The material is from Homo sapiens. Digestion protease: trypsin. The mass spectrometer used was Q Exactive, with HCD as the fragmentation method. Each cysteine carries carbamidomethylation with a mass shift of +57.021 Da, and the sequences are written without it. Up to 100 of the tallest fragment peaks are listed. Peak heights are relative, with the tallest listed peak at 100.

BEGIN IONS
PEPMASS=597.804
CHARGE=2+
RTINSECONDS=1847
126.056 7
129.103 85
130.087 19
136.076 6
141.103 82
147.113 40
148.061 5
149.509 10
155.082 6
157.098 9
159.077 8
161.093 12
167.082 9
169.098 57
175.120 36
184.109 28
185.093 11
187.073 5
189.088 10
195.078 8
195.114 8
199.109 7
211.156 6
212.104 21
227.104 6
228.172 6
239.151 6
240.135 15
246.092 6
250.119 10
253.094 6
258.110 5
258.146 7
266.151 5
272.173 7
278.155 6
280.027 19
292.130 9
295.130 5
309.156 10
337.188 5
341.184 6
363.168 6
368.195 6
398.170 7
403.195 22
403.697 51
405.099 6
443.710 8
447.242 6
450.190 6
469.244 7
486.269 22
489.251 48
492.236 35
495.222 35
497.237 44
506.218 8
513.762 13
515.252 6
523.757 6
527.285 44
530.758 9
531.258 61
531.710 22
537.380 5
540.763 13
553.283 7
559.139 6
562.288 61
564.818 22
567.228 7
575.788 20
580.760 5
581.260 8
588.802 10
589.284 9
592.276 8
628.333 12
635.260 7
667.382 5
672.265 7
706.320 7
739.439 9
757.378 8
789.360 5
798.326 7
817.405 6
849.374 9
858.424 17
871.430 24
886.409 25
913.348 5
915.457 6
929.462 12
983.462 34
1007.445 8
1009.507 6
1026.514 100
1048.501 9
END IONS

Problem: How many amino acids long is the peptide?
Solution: Residue count: 12.

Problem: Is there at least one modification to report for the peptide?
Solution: No, nothing to report.

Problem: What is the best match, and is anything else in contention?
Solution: APPATETPGPEK
Certainty: very high
Competing matches: none in contention

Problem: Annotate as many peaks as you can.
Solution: 1026.514 = y10, 129.103 = y1-H2O, 141.103 = a2, 562.288 = y11 2+, 169.098 = b2, 527.285 = y5, 147.113 = y1, 130.087 = y1-NH3, 858.424 = y8, 513.762 = y10 2+, 929.462 = y9, 628.333 = y6, 588.802 = p-H2O 2+, 1048.501 = b11, 757.378 = y7, 553.283 = y11-H2O 2+, 258.146 = y2-H2O, 337.188 = b4, 266.151 = b3

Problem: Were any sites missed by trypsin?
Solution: No.

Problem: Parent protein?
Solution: Scavenger receptor class F member 2 (SCARF2, Q96GP6), residues 820 to 831.

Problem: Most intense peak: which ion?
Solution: Ion: y10. m/z: 1026.514. Corresponds to the last 10 residues (PATETPGPEK), charge 1+.